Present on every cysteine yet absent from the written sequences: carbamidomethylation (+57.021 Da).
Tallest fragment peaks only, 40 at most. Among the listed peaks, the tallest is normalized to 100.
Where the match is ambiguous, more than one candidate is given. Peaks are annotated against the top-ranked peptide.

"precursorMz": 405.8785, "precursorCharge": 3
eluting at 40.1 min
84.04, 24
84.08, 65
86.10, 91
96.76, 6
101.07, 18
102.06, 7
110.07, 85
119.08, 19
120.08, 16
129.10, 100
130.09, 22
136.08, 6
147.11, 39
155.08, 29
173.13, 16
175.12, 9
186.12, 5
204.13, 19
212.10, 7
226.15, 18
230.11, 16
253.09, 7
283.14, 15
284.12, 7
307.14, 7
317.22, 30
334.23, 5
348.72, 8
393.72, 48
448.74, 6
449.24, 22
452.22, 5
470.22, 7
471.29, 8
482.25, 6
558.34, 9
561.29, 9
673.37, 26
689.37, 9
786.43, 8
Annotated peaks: {"imm(E-H2O)": 84.04, "imm(K-NH3)": 84.08, "imm(L/I)": 86.10, "imm(Q)": 101.07, "a1": 102.06, "y1-H2O": 129.10, "y1-NH3": 130.09, "y1": 147.11, "y2-H2O": 186.12, "y2": 204.13, "b3-H2O": 284.12, "y3": 317.22, "y7(2+)": 393.72, "y8-H2O(2+)": 448.74, "y8-NH3(2+)": 449.24, "internal-PKED": 470.22, "y5": 561.29, "y7": 786.43}
Best hit: EATQPKEDLGK
Match probability: 99%
Mods: none
Theoretical neutral mass: 1214.6143 Da
Precursor mass error: -0.5 ppm
Matched intensity: 61%
Backbone bonds with an ion: 5 of 10
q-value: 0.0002
Protein: Glutamyl-tRNA synthetase (TRIADDRAFT_54976, B3RQG2)
Residues: 166-176
Measured neutral mass: 1214.614 Da

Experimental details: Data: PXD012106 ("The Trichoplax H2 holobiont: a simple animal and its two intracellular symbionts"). The biological material was derived from Trichoplax sp. H2. Sample details: material: whole animals. Enzyme: trypsin. The fragmentation method was HCD, and the measurements were made on Q Exactive.